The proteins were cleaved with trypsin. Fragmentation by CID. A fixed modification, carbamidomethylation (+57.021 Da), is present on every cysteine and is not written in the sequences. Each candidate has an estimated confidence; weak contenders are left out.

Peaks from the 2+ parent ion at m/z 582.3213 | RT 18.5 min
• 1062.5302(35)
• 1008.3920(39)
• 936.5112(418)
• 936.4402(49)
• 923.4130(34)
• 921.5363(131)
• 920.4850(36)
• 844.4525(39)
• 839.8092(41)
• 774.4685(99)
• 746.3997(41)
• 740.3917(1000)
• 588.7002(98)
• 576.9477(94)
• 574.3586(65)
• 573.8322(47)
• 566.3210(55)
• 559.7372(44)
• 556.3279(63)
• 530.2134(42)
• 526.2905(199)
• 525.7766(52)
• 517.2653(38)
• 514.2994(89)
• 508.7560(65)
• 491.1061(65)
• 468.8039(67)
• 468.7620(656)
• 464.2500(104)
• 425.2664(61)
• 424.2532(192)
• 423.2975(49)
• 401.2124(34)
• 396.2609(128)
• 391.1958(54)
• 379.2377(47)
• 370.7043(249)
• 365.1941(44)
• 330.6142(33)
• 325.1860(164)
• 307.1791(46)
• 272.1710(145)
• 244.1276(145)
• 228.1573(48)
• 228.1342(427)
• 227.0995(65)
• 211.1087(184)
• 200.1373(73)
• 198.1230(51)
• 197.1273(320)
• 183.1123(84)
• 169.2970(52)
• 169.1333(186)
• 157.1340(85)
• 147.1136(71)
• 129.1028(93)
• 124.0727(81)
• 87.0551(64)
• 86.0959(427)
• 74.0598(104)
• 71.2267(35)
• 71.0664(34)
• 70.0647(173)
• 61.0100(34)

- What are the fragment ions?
  740.3917: y6
468.7620: y8²⁺
86.0959: imm(L/I)
228.1342: b2
936.5112: y8
197.1273: int(PV)
370.7043: y6²⁺
424.2532: b4
169.1333: int(PV-CO)
211.1087: b2-NH3
70.0647: imm(P)
325.1860: b3
272.1710: y2
396.2609: a4
514.2994: y4
200.1373: a2
87.0551: imm(N)
525.7766: y9²⁺
307.1791: b3-H2O
746.3997: b7-NH3
517.2653: y9-NH3²⁺
401.2124: y3

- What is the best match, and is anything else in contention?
  INPVPELEPR (99%)

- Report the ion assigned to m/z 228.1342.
  The ion b2 gives the peak at m/z 228.1342; it corresponds to the first 2 residues (IN), charge 1+.